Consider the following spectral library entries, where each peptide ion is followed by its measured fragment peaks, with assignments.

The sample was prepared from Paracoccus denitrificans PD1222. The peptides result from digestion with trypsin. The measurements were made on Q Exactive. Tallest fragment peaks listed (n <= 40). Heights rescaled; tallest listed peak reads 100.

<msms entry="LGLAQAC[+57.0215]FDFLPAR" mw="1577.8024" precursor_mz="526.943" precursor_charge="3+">
<peakList>
<peak mz="120.0813" intensity="100" assignment="immonium F"/>
<peak mz="133.0434" intensity="19" assignment="immonium C(cam)"/>
<peak mz="136.0754" intensity="10"/>
<peak mz="157.1337" intensity="13"/>
<peak mz="166.0614" intensity="11"/>
<peak mz="171.1125" intensity="26" assignment="b2"/>
<peak mz="175.1190" intensity="41" assignment="y1"/>
<peak mz="200.1039" intensity="12" assignment="internal AQ"/>
<peak mz="224.1577" intensity="5"/>
<peak mz="232.0744" intensity="11" assignment="internal AC[+57.0215]"/>
<peak mz="235.1078" intensity="10" assignment="internal FD-CO"/>
<peak mz="242.1503" intensity="31" assignment="internal GLA"/>
<peak mz="246.1567" intensity="6" assignment="y2"/>
<peak mz="251.1505" intensity="47"/>
<peak mz="258.1458" intensity="6"/>
<peak mz="263.1023" intensity="5" assignment="internal FD"/>
<peak mz="276.1556" intensity="16"/>
<peak mz="277.1582" intensity="19"/>
<peak mz="284.1969" intensity="13" assignment="b3"/>
<peak mz="326.1823" intensity="15" assignment="y3-NH3"/>
<peak mz="327.2403" intensity="6"/>
<peak mz="343.2087" intensity="90" assignment="y3"/>
<peak mz="345.2252" intensity="13"/>
<peak mz="356.2188" intensity="6"/>
<peak mz="380.1931" intensity="12"/>
<peak mz="381.1959" intensity="33"/>
<peak mz="414.2171" intensity="22"/>
<peak mz="423.1339" intensity="11" assignment="internal C[+57.0215]FD"/>
<peak mz="456.2925" intensity="23" assignment="y4"/>
<peak mz="458.3077" intensity="11"/>
<peak mz="466.2671" intensity="6" assignment="b5-NH3"/>
<peak mz="492.2624" intensity="5"/>
<peak mz="509.2914" intensity="6"/>
<peak mz="571.3909" intensity="11"/>
<peak mz="603.3616" intensity="36" assignment="y5"/>
<peak mz="700.4334" intensity="26"/>
<peak mz="718.3866" intensity="23" assignment="y6"/>
<peak mz="813.5164" intensity="12"/>
<peak mz="865.4563" intensity="15" assignment="y7"/>
<peak mz="941.5799" intensity="29"/>
</peakList>
</msms>
Assignment confidence: near certain, 99%